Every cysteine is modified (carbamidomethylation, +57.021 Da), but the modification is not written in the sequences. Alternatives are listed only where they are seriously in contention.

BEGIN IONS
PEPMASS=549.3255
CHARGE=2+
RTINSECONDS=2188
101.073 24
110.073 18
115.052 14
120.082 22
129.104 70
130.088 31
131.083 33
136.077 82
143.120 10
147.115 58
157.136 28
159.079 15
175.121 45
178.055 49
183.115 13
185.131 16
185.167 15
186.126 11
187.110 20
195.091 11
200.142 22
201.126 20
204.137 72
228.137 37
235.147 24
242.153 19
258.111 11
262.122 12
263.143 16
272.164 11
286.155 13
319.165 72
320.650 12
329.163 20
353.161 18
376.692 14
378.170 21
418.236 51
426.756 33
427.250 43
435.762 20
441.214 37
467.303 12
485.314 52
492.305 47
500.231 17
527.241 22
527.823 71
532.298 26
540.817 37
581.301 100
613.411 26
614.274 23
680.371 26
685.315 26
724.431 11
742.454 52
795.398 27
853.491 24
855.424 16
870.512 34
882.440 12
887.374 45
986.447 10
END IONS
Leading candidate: (carb)-ALQEKPAGLK (moderate, 80%); (carb)-ALQEKPALGK (very weak, 10%)
These differ by one swap of neighbours.
Fragment matches under the best match: 147.115: y1; 485.314: y5; 613.411: y6; 742.454: y7; 870.512: y8; 435.762: y8++; 492.305: y9++; 115.052: b1; 228.137: b2; 129.104: y1-H2O; 130.088: y1-NH3; 853.491: y8-NH3; 426.756: y8-H2O++; 427.250: y8-NH3++; 200.142: a2; 540.817: precursor-NH3++; 242.153: internal AGL; 101.073: imm Q

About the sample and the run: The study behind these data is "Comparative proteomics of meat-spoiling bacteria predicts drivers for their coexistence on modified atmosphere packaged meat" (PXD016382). Recorded for this sample: material: bacterial cells; medium: meat simulation medium; time: exponential growth phase. Digestion enzyme: trypsin. Measured on Q Exactive HF-X (HCD).